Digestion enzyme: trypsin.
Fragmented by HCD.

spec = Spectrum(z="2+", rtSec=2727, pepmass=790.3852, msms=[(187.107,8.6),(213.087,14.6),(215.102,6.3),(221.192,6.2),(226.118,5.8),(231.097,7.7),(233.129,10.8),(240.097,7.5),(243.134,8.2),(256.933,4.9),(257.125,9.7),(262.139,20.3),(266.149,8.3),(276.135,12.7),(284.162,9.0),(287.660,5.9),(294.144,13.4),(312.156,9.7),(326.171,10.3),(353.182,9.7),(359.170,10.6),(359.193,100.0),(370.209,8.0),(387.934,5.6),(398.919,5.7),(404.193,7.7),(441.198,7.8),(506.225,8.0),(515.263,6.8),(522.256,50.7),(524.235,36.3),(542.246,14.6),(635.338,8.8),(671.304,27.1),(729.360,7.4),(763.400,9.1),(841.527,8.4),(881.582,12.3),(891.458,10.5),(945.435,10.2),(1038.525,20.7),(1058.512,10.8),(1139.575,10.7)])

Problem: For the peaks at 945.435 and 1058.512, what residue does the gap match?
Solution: Observed difference: 113.077. Matching residue: leucine or isoleucine (L/I). Residue mass: 113.084.

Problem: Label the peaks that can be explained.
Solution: 262.139: y2 +DK, 359.193: y3 +P, 522.256: y4 +Y, 635.338: y5 +L, 763.400: y6 +Q, 891.458: y7 +Q, 1038.525: y8 +F, 1139.575: y9 +T, 312.156: b3 +(pyro)-QSI, 441.198: b4 +E, 542.246: b5 +T, 945.435: b8 +FQQ, 1058.512: b9 +L, 294.144: b3-H2O, 524.235: b5-H2O, 671.304: b6-H2O, 284.162: a3, 213.087: int. PD, 231.097: int. ET, 243.134: int. IE, 257.125: int. QQ, 276.135: int. FQ, 370.209: int. QQL, 404.193: int. FQQ, 506.225: int. ETFQ

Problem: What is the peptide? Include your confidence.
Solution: (pyro)-QSIETFQQLYPDK
How sure: almost certain, 99%

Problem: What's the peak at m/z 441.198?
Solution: What appears at m/z 441.198 is b4, namely the first 4 residues (QSIE), charge 1+.

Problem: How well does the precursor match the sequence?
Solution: m/z (calc) = 790.3856; error = -0.5 ppm.

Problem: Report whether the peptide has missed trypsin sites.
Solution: None were missed.